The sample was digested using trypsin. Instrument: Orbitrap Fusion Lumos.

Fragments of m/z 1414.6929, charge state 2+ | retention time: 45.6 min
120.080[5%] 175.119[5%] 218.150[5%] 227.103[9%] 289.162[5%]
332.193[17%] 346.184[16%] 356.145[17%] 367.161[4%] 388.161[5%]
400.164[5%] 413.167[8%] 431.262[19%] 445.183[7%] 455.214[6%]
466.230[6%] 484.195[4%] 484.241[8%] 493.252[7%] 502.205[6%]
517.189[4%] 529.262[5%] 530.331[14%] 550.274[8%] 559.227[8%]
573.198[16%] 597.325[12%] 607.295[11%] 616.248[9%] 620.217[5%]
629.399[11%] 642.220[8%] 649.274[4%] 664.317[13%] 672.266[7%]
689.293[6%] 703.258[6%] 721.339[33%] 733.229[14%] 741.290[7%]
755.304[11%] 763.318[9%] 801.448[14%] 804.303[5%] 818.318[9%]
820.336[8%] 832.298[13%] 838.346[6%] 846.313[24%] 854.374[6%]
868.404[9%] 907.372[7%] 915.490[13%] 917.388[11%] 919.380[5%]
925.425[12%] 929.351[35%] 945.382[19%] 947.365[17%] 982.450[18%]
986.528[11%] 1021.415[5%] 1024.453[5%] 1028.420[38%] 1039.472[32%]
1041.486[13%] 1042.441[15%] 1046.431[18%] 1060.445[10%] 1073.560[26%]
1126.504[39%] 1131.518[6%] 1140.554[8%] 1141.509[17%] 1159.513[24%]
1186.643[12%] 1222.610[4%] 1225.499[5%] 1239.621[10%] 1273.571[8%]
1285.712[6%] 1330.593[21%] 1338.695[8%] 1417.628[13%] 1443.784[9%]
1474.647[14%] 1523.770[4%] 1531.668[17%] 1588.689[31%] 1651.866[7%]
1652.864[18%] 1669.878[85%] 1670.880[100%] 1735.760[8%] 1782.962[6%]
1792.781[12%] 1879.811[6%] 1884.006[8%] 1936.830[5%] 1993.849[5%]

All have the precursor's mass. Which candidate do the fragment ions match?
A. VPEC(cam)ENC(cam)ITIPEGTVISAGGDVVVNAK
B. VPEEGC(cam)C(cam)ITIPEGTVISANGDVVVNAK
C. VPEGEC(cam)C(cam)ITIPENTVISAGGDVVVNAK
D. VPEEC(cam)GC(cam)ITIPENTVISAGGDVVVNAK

It's B: VPEEGC(cam)C(cam)ITIPEGTVISANGDVVVNAK. Ion matches (b and y): 6 for A, 21 for B, 15 for C and 16 for D.

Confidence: 0.99
Identified fragments:
mz,ion
218.150,y2
332.193,y3
431.262,y4
530.331,y5
629.399,y6
801.448,y8
915.490,y9
986.528,y10
1073.560,y11
1186.643,y12
1285.712,y13
1443.784,y15
1669.878,y17
1782.962,y18
1884.006,y19
455.214,b4
672.266,b6
832.298,b7
945.382,b8
1046.431,b9
1159.513,b10
1651.866,y17-H2O
1652.864,y17-NH3
1028.420,b9-H2O
1141.509,b10-H2O
804.303,a7
917.388,a8
1131.518,a10
356.145,internal PEE
413.167,internal PEEG
484.241,internal PEGTV
573.198,internal PEEGC(cam)
597.325,internal PEGTVI
733.229,internal PEEGC(cam)C(cam)
1670.880,y17 isotope